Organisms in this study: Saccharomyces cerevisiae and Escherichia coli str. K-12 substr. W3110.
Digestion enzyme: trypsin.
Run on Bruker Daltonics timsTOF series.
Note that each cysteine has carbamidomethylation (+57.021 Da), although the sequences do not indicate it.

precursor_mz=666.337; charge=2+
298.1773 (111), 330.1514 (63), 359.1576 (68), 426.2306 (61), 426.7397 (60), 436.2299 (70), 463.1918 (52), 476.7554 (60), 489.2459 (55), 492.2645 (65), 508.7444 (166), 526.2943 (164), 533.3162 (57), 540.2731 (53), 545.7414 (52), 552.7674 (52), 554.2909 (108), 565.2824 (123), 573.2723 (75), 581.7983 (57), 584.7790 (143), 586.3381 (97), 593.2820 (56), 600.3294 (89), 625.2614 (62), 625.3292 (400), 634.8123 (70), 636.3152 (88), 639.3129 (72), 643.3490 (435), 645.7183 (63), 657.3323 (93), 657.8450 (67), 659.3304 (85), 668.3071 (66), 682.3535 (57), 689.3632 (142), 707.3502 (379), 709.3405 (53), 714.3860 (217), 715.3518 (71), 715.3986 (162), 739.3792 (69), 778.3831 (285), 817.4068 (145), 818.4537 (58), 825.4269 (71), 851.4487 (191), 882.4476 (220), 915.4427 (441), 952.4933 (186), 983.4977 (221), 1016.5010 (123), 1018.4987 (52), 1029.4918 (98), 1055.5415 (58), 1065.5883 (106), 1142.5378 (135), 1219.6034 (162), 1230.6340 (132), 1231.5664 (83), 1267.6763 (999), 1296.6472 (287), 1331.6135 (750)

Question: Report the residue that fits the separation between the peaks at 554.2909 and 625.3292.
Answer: That is a gap of 71.0383, so it matches alanine (A) (residue mass 71.0371).

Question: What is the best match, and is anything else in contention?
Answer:
1) TTLTHAGGITGM(ox)R	firm, 99%

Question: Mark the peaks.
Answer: 298.1773 is b3-H2O | 426.7397 is b9++ | 463.1918 is y4-NH3 | 508.7444 is y10++ | 526.2943 is a5 | 554.2909 is b5 | 565.2824 is y11++ | 625.3292 is b6 | 643.3490 is y7-CH4SO | 657.3323 is p-H2O++ | 682.3535 is b7 | 707.3502 is y7 | 714.3860 is y8-CH4SO | 739.3792 is b8 | 778.3831 is y8 | 851.4487 is y9-CH4SO | 915.4427 is y9 | 952.4933 is y10-CH4SO | 1016.5010 is y10 | 1230.6340 is y12

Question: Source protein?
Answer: Starvation-sensing protein RspA (rspA, P38104, Escherichia coli), residues 286 to 298.

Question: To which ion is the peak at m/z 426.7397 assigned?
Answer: m/z 426.7397 is labelled b9++, which refers to the first 9 residues (TTLTHAGGI), charge 2+.